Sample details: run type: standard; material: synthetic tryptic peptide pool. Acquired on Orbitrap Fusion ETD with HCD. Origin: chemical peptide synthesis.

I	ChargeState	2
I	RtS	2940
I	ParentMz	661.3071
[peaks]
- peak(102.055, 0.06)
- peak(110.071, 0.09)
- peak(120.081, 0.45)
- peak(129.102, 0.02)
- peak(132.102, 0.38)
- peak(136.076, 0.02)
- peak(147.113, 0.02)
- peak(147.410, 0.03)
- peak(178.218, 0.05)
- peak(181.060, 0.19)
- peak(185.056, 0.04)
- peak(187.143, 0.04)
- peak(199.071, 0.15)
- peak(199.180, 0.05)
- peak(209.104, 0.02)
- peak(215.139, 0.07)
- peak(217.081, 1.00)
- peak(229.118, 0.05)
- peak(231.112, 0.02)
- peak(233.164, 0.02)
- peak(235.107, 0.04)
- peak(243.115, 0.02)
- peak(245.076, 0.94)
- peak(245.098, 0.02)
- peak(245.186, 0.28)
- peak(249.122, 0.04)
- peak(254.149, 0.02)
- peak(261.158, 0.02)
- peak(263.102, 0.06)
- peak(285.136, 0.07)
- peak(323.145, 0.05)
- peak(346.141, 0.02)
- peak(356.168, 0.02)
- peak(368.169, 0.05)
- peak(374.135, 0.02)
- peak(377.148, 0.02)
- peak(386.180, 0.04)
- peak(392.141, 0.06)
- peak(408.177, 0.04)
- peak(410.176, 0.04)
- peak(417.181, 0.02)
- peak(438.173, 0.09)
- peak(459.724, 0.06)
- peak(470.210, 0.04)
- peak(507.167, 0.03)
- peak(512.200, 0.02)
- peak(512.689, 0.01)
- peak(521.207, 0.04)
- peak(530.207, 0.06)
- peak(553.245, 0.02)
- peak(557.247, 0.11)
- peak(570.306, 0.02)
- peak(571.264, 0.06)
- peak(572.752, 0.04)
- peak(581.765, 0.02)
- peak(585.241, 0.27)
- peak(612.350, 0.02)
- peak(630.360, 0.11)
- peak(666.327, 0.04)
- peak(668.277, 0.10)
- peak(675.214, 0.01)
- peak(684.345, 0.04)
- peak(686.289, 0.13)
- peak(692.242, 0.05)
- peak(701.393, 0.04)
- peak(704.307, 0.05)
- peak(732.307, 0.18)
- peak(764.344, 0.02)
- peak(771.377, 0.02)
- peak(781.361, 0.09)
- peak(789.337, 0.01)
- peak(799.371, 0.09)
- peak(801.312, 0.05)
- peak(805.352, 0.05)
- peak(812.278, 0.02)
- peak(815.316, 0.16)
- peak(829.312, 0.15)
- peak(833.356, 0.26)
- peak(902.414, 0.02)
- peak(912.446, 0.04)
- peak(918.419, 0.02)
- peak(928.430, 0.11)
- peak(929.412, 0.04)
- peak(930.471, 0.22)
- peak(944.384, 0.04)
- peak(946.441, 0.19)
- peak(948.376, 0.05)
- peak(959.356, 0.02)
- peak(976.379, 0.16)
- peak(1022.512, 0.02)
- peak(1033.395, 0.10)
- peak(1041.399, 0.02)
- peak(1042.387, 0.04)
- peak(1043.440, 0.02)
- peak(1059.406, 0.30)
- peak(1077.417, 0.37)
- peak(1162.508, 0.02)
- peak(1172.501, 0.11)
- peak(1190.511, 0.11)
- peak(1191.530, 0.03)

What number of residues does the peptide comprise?
Peptide length = 11 residues.

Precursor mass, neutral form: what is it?
1320.600 Da, obtained as 2 × (m/z − 1.00728).

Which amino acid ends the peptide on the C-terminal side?
Residue: leucine or isoleucine (L/I).

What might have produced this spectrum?
DEFDNAHFTLL 99%

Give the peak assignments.
a2 217.081, b2 245.076, imm(F) 120.081, y1 132.102, b9 1077.417, b9-H2O 1059.406, y2 245.186, y8 930.471, b8 976.379, b7 829.312, y5 630.360, b10 1190.511, b10-H2O 1172.501, int DNAH 438.173, imm(H) 110.071, int TL 215.139, int HF 285.136, b9-H2O++ 530.207, b3 392.141, imm(E) 102.055, int FD 263.102, a8 948.376, int HFT-H2O 368.169, int NAH 323.145, b6 692.242, a7 801.312, y8-H2O 912.446, int TL-CO 187.143, y6 701.393, int NAHF 470.210, int FD-CO 235.107, int FT 249.122, int HFT 386.180, b4 507.167, b10 M+1 1191.530, b7-NH3 812.278, int FDN 377.148, b3-H2O 374.135, int FT-H2O 231.112, a10 1162.508, b8-NH3 959.356, y5-H2O 612.350, int AH 209.104, int AHF 356.168

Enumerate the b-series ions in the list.
b2, b3, b4, b6, b7, b8, b9 and b10.

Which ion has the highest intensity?
mz=217.081; ion=a2; description=the first 2 residues (DE), charge 1+, minus CO